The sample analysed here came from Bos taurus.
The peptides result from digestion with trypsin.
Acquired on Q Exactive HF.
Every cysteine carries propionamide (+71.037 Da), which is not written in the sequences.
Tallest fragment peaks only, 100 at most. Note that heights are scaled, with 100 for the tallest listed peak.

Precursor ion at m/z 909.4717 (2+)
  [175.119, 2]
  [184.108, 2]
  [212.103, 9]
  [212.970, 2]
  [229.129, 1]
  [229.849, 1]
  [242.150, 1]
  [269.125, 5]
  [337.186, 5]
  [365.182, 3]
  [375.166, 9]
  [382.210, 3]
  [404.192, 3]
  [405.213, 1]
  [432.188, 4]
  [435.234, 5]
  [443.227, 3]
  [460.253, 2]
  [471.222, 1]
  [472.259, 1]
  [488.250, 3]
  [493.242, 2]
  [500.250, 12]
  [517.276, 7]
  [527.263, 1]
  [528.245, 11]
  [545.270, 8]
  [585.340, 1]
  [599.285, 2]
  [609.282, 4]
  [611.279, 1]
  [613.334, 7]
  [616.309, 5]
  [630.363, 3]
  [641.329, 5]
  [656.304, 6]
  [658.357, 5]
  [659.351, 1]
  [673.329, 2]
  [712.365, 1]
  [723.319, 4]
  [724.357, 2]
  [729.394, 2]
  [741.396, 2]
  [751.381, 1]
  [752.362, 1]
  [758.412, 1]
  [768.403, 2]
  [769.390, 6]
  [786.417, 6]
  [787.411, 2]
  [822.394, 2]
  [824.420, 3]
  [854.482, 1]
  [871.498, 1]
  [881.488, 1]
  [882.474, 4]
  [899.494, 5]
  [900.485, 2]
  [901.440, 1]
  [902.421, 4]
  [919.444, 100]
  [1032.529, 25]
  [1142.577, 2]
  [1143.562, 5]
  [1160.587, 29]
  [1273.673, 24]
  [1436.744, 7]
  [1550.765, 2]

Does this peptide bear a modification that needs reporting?
Modifications to report: none.

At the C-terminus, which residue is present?
R, arginine.

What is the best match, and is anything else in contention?
LGPNYLQIPVNCPYR
Conf.: firm, 99%

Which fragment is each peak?
175.119 y1, 435.234 y3, 609.282 y4, 723.319 y5, 822.394 y6, 919.444 y7, 1032.529 y8, 1160.587 y9, 1273.673 y10, 1436.744 y11, 1550.765 y12, 824.420 y13²⁺, 382.210 b4, 545.270 b5, 658.357 b6, 786.417 b7, 899.494 b8, 902.421 y7-NH3, 1143.562 y9-NH3, 365.182 b4-NH3, 527.263 b5-H2O, 528.245 b5-NH3, 641.329 b6-NH3, 768.403 b7-H2O, 769.390 b7-NH3, 881.488 b8-H2O, 882.474 b8-NH3, 517.276 a5, 630.363 a6, 871.498 a8, 184.108 int(PN-CO), 212.103 int(PN), 242.150 int(LQ), 269.125 int(GPN), 375.166 int(PNY), 405.213 int(YLQ), 432.188 int(GPNY), 488.250 int(PNYL), 616.309 int(PNYLQ), 729.394 int(PNYLQI)

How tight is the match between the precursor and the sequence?
The deviation from the calculated m/z of 909.4720 is -0.3 ppm.

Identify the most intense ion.
Peak at m/z 919.444, assigned y7: the last 7 residues (PVNCPYR), charge 1+.